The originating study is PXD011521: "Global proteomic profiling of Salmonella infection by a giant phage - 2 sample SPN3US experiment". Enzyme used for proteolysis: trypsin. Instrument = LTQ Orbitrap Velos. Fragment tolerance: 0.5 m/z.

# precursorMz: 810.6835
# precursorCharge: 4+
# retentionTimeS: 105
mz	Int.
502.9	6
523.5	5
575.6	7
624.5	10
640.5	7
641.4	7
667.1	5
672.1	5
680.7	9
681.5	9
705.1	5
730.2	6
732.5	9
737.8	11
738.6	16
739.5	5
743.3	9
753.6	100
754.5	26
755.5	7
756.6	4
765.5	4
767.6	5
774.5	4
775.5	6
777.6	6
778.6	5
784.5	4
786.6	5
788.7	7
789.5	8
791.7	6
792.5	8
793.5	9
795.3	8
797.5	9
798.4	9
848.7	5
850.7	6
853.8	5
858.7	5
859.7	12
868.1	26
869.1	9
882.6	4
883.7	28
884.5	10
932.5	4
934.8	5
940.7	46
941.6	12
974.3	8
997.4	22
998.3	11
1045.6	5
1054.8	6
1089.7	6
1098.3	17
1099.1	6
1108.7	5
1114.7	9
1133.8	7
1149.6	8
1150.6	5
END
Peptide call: VHQYLLGYASDLNFLPVALQPHGIGFLEK
Chance of being right: 0.90
Other possibilities: n/a
PTMs: none
Calculated mass: 3238.7179 Da
Precursor error: -4.0 ppm
Share of listed intensity explained: 45%
Cleavages seen: 7 of 28
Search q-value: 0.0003
Observed mass: 3238.705 Da
Residues the ladder does not order: V1-Y8, S10-D11, F14-L15, P16-Q20, P21-K29
Identified fragments: y9 at 997.4 | y14++ at 753.6 | y16++ at 883.7 | y17++ at 940.7 | y20++ at 1098.3 | y20+++ at 732.5 | b8 at 974.3 | b11++ at 624.5 | b12++ at 680.7 | b13++ at 737.8 | b15++ at 868.1 | y9 isotope at 998.3